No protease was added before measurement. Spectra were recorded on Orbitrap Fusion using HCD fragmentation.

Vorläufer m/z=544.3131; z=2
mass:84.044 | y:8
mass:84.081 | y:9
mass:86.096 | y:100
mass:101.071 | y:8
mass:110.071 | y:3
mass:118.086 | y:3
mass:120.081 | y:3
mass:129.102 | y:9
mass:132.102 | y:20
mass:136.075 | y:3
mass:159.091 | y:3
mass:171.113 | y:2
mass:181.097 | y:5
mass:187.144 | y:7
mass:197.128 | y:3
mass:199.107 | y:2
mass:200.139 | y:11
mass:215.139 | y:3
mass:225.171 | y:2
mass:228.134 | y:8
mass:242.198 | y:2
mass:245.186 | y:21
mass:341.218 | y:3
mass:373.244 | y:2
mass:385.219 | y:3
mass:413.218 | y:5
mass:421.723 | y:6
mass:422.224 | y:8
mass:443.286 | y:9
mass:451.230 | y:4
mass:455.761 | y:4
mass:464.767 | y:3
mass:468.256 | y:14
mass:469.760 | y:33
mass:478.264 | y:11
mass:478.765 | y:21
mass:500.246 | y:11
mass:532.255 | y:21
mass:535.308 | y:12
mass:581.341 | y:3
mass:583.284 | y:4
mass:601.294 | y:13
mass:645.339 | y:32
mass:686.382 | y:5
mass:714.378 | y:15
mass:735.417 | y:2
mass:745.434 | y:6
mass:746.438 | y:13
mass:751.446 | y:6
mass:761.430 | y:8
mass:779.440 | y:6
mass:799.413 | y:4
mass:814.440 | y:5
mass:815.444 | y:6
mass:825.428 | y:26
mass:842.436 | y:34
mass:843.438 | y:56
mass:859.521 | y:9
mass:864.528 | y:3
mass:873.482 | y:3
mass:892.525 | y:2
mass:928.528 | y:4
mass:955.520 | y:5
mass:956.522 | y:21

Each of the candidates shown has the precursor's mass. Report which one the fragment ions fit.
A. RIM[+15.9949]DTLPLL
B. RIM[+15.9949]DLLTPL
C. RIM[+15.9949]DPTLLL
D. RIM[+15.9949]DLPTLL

RIM[+15.9949]DLPTLL, choice D. Counting the matched b and y ions gives 7 for A, 6 for B, 7 for C and 9 for D.

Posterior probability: 98%
Labelled peaks: {"immonium L/I": 86.096, "b7": 843.438, "b8-H2O^2+": 469.760, "b5": 645.339, "b7-H2O": 825.428, "b8": 956.522, "y2": 245.186, "b4": 532.255, "b8^2+": 478.765, "y1": 132.102, "b4-CH4SO": 468.256, "precursor-H2O^2+": 535.308, "y4": 443.286, "b7^2+": 422.224, "internal-TL-CO": 187.144, "a7": 815.444, "b7-CH4SO": 779.440, "internal-PT-H2O": 181.097, "b7-H2O^2+": 413.218, "a8": 928.528, "internal-TL": 215.139, "b5-CH4SO": 581.341, "internal-TL-H2O": 197.128, "a2": 242.198, "internal-PT-CO": 171.113, "internal-PT": 199.107, "b8-CH4SO": 892.525}